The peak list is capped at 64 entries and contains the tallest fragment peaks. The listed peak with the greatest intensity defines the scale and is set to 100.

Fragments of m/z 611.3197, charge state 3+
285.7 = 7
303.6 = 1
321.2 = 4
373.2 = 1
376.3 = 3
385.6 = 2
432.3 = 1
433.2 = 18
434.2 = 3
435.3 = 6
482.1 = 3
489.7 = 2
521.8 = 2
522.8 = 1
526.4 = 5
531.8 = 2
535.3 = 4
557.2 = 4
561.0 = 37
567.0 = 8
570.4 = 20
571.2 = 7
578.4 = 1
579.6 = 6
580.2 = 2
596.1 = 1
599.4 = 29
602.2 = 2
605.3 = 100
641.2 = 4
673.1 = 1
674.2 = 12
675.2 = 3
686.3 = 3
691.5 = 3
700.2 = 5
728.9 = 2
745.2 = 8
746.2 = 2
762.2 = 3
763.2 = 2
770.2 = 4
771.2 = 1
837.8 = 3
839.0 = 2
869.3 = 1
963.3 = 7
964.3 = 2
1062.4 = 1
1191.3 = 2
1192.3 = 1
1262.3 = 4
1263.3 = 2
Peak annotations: y2 +GK[TMT6plex] 433.2, y3 2+ +H 285.7, y4 +A 641.2, y4 2+ 321.2, y5 +E 770.2, y6 +V 869.3, y6 2+ 435.3, y8 2+ +AW[Dioxidation] 579.6, b5 674.2, b6 +A 745.2, b7 +W[Dioxidation] 963.3, b8 +V 1062.4, b8 2+ 531.8, b10 +EA 1262.3, b11 2+ +H 700.2, b12 2+ +G 728.9, y7-H2O 2+ 535.3, y3 or y8-H2O 2+ 570.4, precursor-H2O 3+ 605.3, y2 M+1 434.2, b5 M+1 675.2, b6 M+1 746.2, y5 M+1 771.2, b7 M+1 964.3, b10 M+1 1263.3
Candidates:
#1 [TMT6plex]-ASNGDAW[Dioxidation]VEAHGK[TMT6plex] | good, 90%
Chemical formula: C73[13C]8H124N20[15N]2O26 | Bonds covered: 8 of 12 | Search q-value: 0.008

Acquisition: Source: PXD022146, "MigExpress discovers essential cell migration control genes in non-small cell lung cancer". The biological source of the sample is Homo sapiens. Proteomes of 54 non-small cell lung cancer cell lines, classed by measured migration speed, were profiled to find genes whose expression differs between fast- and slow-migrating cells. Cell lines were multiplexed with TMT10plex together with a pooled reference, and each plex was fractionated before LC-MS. Peptides were generated by digestion with trypsin. Spectra were acquired by CID fragmentation; the instrument was Orbitrap Fusion Lumos. Fragments were measured at unit resolution, so match them within 0.5 m/z.